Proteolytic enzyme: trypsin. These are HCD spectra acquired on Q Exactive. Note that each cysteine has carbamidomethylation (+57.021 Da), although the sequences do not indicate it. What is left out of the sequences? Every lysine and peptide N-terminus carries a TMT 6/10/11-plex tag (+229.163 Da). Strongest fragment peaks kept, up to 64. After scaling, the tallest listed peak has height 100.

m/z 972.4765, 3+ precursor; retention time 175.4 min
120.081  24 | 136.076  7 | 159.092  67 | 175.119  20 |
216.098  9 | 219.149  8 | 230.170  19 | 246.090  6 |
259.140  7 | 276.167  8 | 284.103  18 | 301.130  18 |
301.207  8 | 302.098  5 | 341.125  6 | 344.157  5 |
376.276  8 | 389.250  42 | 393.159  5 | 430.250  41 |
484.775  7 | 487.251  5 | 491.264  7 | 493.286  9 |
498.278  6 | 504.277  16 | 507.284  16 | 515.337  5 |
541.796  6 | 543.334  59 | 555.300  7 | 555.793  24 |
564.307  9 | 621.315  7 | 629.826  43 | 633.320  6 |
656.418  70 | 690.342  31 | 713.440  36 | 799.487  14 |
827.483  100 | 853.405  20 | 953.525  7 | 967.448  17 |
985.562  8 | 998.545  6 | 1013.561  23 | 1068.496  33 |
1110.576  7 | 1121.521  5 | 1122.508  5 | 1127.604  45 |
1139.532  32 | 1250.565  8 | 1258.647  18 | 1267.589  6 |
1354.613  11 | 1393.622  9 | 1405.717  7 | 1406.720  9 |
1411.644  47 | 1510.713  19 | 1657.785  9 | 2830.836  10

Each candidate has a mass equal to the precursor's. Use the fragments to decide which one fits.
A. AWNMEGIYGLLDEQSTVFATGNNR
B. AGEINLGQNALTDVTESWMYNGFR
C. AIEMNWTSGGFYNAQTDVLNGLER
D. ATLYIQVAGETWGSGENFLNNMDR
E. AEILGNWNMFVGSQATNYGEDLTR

AEILGNWNMFVGSQATNYGEDLTR, listed as E. Compare the matched b and y ions: 2 for A, 3 for B, 4 for C, 3 for D and 25 for E.

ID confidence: 99%
Annotation:
175.12 y1
276.17 y2
389.25 y3
504.28 y4
633.32 y5
690.34 y6
853.41 y7
967.45 y8
1068.50 y9
1139.53 y10
1267.59 y11
1354.61 y12
1411.64 y13
1510.71 y14
1657.79 y15
301.21 b1
430.25 b2
543.33 b3
656.42 b4
713.44 b5
827.48 b6
1013.56 b7
1127.60 b8
1258.65 b9
1405.72 b10
259.14 y2-17
487.25 y4-17
1121.52 y10-18
1122.51 y10-17
1250.57 y11-17
1393.62 y13-18
1110.58 b8-17
515.34 a3
799.49 a6
985.56 a7
216.10 internal SQ
246.09 internal NM
301.13 internal NW
302.10 internal GED
344.16 internal GSQA
393.16 internal NMF
120.08 F immonium
136.08 Y immonium
159.09 W immonium
230.17 cleaved tag
1406.72 b10 iso1